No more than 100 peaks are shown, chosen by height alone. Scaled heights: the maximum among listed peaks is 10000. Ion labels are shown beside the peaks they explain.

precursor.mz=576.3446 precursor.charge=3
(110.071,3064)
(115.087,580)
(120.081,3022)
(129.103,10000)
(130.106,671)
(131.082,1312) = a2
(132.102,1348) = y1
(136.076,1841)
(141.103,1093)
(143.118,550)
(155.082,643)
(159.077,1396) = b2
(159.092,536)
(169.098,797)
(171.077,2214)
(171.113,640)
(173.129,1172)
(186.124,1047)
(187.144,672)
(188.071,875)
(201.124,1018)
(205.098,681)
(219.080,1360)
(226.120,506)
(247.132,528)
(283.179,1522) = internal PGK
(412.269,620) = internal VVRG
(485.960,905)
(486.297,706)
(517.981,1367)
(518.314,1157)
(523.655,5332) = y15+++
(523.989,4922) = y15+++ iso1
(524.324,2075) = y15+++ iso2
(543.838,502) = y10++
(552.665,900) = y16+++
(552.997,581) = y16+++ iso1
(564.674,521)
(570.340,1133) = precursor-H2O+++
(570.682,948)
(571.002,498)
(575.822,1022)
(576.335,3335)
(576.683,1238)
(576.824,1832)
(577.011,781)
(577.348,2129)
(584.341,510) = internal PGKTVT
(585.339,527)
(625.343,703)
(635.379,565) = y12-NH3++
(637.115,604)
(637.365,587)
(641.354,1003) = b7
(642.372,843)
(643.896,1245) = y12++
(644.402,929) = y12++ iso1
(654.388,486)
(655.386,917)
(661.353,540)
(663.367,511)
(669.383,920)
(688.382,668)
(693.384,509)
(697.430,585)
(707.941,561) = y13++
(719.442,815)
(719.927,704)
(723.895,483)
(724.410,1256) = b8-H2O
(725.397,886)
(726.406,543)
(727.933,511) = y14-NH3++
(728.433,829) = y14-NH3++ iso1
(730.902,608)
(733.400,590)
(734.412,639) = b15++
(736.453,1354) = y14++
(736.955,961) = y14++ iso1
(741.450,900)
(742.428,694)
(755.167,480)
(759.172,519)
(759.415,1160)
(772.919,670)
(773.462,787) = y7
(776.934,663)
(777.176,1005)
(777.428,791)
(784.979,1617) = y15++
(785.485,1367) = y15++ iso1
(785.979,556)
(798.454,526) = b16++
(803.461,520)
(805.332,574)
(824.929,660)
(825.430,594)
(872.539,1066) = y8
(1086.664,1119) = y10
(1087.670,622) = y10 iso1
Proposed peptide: ASPGKTVTIVVRGSNKL (confidence 99%)
Calculated monoisotopic mass: 1726.0101 Da | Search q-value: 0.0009 | Organism: Homo sapiens | Observed mass: 1726.012 Da

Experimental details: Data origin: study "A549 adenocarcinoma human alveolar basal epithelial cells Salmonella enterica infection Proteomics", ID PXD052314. Organisms in this study: Escherichia coli and Homo sapiens. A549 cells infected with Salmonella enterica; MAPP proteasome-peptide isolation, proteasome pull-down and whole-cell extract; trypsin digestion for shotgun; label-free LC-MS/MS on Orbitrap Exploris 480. Experimental condition: strain: A549; material: cells. Enzyme: none (no digestion step). Tandem mass spectra were obtained on Orbitrap Exploris 480 by means of HCD fragmentation.